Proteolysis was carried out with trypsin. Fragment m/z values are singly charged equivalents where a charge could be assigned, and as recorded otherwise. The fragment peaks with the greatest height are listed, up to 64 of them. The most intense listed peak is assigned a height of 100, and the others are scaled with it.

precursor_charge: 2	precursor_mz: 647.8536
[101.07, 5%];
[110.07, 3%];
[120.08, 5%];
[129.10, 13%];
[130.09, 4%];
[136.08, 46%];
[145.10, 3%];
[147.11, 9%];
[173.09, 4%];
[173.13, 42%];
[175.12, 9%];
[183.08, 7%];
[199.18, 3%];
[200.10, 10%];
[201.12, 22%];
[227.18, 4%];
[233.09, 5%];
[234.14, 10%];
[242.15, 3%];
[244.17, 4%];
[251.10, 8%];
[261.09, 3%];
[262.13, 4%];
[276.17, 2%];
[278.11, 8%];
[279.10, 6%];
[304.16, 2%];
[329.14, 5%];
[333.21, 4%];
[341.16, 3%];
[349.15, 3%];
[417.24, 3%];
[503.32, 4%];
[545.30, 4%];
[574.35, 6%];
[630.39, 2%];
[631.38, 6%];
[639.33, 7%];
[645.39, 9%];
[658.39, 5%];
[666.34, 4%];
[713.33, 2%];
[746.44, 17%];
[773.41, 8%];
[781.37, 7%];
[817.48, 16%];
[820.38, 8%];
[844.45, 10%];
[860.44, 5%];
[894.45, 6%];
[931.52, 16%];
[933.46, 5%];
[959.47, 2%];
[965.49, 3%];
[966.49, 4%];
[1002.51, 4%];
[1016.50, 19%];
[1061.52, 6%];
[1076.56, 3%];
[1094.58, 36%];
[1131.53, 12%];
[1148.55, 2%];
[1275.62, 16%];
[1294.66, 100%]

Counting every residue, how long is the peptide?
A total of 13 residues.

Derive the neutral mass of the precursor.
1293.693 Da, the result of (m/z minus 1.00728) times 2.

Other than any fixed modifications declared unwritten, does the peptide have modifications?
No modification to report.

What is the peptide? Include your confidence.
TVYNATAAGIVSK (confident, 99%)

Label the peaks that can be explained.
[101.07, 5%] n/a;
[110.07, 3%] n/a;
[120.08, 5%] n/a;
[129.10, 13%] y1-18;
[130.09, 4%] y1-17;
[136.08, 46%] Y immonium;
[145.10, 3%] n/a;
[147.11, 9%] y1;
[173.09, 4%] n/a;
[173.13, 42%] a2;
[175.12, 9%] n/a;
[183.08, 7%] n/a;
[199.18, 3%] n/a;
[200.10, 10%] internal AAG;
[201.12, 22%] b2;
[227.18, 4%] n/a;
[233.09, 5%] n/a;
[234.14, 10%] y2;
[242.15, 3%] internal AGI;
[244.17, 4%] n/a;
[251.10, 8%] n/a;
[261.09, 3%] n/a;
[262.13, 4%] n/a;
[276.17, 2%] n/a;
[278.11, 8%] n/a;
[279.10, 6%] n/a;
[304.16, 2%] n/a;
[329.14, 5%] n/a;
[333.21, 4%] y3;
[341.16, 3%] n/a;
[349.15, 3%] internal YNA;
[417.24, 3%] n/a;
[503.32, 4%] y5;
[545.30, 4%] n/a;
[574.35, 6%] y6;
[630.39, 2%] n/a;
[631.38, 6%] n/a;
[639.33, 7%] n/a;
[645.39, 9%] y7;
[658.39, 5%] n/a;
[666.34, 4%] n/a;
[713.33, 2%] n/a;
[746.44, 17%] y8;
[773.41, 8%] n/a;
[781.37, 7%] n/a;
[817.48, 16%] y9;
[820.38, 8%] n/a;
[844.45, 10%] n/a;
[860.44, 5%] n/a;
[894.45, 6%] n/a;
[931.52, 16%] y10;
[933.46, 5%] n/a;
[959.47, 2%] n/a;
[965.49, 3%] n/a;
[966.49, 4%] n/a;
[1002.51, 4%] n/a;
[1016.50, 19%] n/a;
[1061.52, 6%] n/a;
[1076.56, 3%] n/a;
[1094.58, 36%] y11;
[1131.53, 12%] n/a;
[1148.55, 2%] n/a;
[1275.62, 16%] n/a;
[1294.66, 100%] n/a

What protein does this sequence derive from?
Cytochrome f (petA, Q3C1I8, Nicotiana sylvestris), residues 204 to 216.

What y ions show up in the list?
y1, y2, y3, y5, y6, y7, y8, y9, y10 and y11.